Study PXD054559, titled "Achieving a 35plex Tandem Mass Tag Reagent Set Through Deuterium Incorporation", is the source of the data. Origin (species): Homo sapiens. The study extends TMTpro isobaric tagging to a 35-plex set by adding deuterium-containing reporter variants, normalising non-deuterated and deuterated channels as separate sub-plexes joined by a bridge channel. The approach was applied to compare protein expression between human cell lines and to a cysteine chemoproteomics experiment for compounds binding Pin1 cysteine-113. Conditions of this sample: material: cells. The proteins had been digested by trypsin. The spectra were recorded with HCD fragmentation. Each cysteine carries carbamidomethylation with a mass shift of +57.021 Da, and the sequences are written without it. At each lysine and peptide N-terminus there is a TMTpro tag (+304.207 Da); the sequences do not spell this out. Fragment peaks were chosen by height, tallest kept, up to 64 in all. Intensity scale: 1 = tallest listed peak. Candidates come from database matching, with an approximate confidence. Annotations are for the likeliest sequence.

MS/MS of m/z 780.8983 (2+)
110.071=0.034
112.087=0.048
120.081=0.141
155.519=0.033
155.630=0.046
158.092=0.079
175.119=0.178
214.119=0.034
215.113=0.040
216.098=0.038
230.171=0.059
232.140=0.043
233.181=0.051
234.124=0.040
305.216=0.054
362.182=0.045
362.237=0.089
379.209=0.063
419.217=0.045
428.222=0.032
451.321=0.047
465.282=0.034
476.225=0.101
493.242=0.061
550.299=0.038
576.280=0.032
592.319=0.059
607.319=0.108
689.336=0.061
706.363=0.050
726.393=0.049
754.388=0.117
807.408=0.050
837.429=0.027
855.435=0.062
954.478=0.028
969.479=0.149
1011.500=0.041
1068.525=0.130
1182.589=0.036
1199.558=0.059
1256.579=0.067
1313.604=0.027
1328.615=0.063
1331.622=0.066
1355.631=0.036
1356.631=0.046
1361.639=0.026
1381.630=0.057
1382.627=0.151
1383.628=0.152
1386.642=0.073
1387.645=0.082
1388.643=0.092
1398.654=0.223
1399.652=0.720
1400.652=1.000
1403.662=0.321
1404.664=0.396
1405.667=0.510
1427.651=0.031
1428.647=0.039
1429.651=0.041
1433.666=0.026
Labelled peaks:
immonium R-NH3	112.09
immonium F	120.08
y1-NH3	158.09
y1	175.12
y2-NH3	215.11
y2	232.14
cleaved tag	305.22
y3-NH3	362.18
b1	362.24
y3	379.21
a2	465.28
y4-NH3	476.23
b3	550.30
y5	592.32
b4	607.32
y6-NH3	689.34
y6	706.36
a5	726.39
b5	754.39
y7	807.41
b6-H2O	837.43
b6	855.44
y8	954.48
b7	969.48
y9	1011.50
y10	1068.53
b9	1182.59
y11	1199.56
Proposed sequence: GMGGFTNVNFGR
Assignment confidence: almost certain
Modified residues: only the fixed ones; Source protein: DnaJ homolog subfamily B member 1 (DNAJB1, P25685); Residues: 137-148; Taxon: Homo sapiens; Specificity: one end was not made by the enzyme